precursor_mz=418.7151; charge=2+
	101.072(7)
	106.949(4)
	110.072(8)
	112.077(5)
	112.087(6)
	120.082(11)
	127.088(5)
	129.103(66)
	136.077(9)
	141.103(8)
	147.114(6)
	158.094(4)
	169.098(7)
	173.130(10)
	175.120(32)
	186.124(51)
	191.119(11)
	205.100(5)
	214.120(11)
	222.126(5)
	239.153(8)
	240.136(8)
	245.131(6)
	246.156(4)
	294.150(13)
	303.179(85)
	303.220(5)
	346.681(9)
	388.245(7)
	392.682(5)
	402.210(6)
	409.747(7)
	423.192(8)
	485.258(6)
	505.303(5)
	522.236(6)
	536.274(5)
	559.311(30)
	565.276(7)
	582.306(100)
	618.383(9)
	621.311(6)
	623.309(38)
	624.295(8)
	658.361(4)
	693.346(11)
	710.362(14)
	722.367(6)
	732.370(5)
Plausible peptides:
* NVSLEM(ox)K	0.99
Elemental formula: C34H61N9O13S | Mass error: +5.6 ppm | Bonds covered: 6 of 6 | Source protein: 4Fe-4S ferredoxin-type, iron-sulphur binding domain protein (DEACI_0458, A0A8S0W6G6) | Protein positions: 6-12 | Neutral mass: 835.416 Da
Assignments: 129.103 [y(1)-18], 147.114 [y(1)], 186.124 [a(2)], 214.120 [b(2)], 294.150 [y(2)], 423.192 [y(3)], 536.274 [y(4)], 559.311 [y(5)-64], 623.309 [y(5)], 722.367 [y(6)]

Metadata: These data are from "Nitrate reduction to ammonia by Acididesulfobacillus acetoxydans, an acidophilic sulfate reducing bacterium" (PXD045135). Derived from Acididesulfobacillus acetoxydans. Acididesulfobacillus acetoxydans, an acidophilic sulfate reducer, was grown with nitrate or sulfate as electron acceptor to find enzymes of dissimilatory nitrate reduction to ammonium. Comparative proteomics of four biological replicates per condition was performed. Digest: trypsin. Precursors were fragmented using HCD; instrument: Orbitrap Exploris 480.